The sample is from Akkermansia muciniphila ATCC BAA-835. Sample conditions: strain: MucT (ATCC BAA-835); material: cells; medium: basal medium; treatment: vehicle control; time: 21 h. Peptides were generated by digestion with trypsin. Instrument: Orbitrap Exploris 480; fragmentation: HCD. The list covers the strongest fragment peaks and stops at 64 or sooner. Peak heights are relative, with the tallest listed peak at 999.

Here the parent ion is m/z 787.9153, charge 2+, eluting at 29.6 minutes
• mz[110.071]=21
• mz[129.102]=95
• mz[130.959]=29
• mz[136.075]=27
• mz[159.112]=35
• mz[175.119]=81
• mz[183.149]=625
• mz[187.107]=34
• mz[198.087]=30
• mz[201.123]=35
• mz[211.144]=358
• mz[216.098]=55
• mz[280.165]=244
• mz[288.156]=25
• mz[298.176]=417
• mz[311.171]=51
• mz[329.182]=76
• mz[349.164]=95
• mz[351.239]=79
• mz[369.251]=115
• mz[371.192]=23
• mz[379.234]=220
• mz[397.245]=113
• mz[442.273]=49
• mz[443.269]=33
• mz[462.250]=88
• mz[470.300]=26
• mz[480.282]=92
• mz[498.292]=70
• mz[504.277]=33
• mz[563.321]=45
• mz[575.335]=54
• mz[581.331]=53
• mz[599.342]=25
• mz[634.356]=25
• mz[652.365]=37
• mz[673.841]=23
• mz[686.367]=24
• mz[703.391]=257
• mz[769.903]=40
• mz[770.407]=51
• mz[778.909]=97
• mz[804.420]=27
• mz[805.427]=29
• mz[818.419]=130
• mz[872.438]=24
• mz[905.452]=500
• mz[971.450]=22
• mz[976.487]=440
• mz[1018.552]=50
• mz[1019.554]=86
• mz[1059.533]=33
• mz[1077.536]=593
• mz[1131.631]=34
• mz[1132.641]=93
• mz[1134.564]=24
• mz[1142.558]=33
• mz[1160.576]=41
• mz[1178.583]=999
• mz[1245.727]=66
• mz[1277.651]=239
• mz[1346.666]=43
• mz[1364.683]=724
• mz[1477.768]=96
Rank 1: VTPVLNSFLEPCGAK
Probability correct: 60%
Observed mass: 1573.816 Da
Fragment ions:
1178.583: y11
1277.651: y12
201.123: b2
298.176: b3
397.245: b4
129.102: y1-H2O
1160.576: y11-H2O
280.165: b3-H2O
379.234: b4-H2O
369.251: a4
778.909: precursor-H2O^2